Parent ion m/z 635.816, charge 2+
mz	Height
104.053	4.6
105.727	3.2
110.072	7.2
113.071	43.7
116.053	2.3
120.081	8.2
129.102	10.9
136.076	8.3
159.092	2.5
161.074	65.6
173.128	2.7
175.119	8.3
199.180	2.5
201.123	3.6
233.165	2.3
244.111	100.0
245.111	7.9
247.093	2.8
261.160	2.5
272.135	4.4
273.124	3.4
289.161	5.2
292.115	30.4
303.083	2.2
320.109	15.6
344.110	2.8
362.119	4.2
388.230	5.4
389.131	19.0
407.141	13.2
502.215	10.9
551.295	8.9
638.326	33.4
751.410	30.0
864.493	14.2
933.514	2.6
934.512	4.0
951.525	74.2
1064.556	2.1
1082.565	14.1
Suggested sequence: (cam)-MMSLLSYVNR
Certainty: 0.60
Alternatives: M(cam)MSLLSYVNR, probability 0.30
The fragments leave the site open.
Neutral mass: 1269.617 Da
Marked peaks under the best match: 951.525 is y8; 161.074 is a1; 638.326 is y5; 292.115 is a2; 751.410 is y6; 389.131 is b3-H2O; 320.109 is b2; 864.493 is y7; 1082.565 is y9; 407.141 is b3; 502.215 is b4-H2O; 551.295 is y4; 136.076 is Imm-Y; 175.119 is y1; 388.230 is y3; 289.161 is y2; 104.053 is Imm-M; 272.135 is y2-NH3; 201.123 is internal SL; 173.128 is internal SL-CO; 933.514 is y8-H2O; 1064.556 is y9-H2O

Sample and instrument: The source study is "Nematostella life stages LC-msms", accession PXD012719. Organism: Nematostella vectensis. The protease here was trypsin. Acquisition details: instrument Q Exactive, fragmentation HCD.